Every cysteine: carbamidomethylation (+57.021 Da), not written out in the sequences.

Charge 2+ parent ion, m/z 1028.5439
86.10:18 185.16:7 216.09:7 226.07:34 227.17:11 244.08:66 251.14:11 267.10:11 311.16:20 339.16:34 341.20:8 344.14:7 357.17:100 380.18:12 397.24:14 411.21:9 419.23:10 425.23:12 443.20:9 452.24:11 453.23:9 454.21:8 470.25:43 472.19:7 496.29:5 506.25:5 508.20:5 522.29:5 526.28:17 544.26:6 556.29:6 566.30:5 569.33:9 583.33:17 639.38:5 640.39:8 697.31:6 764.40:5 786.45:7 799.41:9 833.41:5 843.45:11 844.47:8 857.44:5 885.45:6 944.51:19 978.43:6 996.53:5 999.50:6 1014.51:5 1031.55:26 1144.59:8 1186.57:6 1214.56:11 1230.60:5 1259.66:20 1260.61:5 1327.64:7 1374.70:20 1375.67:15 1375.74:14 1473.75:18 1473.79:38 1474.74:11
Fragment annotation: 639.38 = y5, 786.45 = y6 +F, 944.51 = y8 +TG, 1031.55 = y9 +S, 1259.66 = y11 +DL, 1374.70 = y12 +D, 1473.75 = y13 +V, 1014.51 = y9-NH3, 453.23 = b4-NH3, 86.10 = imm. L/I
Assignment: ENIIIVDDLSTGFLEHIK - 45% / ENIIIVDDLSTGFLEHLK - 45%
The I/L forms fit the peaks equally well.
Precursor neutral mass: 2055.073 Da

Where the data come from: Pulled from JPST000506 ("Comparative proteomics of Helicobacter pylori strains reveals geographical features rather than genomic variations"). Experimental condition: organism: Helicobacter pylori. The sample was digested using trypsin.